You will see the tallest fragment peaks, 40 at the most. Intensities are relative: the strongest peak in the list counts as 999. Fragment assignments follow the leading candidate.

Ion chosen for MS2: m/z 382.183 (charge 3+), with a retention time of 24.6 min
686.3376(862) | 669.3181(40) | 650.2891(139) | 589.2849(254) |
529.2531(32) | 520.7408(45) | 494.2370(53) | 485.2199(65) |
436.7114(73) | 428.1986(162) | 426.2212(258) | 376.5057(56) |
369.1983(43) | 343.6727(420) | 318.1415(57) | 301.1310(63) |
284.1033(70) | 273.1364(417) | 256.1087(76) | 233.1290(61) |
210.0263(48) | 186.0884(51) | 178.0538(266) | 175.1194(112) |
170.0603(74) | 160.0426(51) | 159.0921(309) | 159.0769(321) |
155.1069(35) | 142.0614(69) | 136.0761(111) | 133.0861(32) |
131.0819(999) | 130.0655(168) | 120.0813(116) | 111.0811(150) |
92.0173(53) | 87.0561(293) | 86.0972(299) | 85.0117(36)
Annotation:
  175.12 y1
  369.20 y2
  426.22 y3
  589.28 y4
  686.34 y5
  343.67 y5++
  436.71 y6++
  529.25 y8++
  159.08 b2
  428.20 y6-NH3++
  485.22 y7-NH3++
  520.74 y8-NH3++
  131.08 a2
  376.51 parent-NH3+++
  186.09 int(AN)
  273.14 int(NW-CO)
  301.13 int(NW)
  87.06 imm(N)
  136.08 imm(Y)
  159.09 imm(W)
Potential peptides:
* SANWPYGH[Carbamidomethyl]R - 90%
Mods: carbamidomethylation on H8
Calculated monoisotopic mass: 1143.5210 Da
Matched intensity: 72%
Bond coverage: 8 of 8
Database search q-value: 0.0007
Organism: Homo sapiens
Measured neutral mass: 1143.527 Da
Order not shown by the fragments: none

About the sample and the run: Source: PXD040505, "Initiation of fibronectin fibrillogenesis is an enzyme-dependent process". The sample originates from Homo sapiens. Proteolysis was carried out with trypsin. Fragmentation mode: HCD.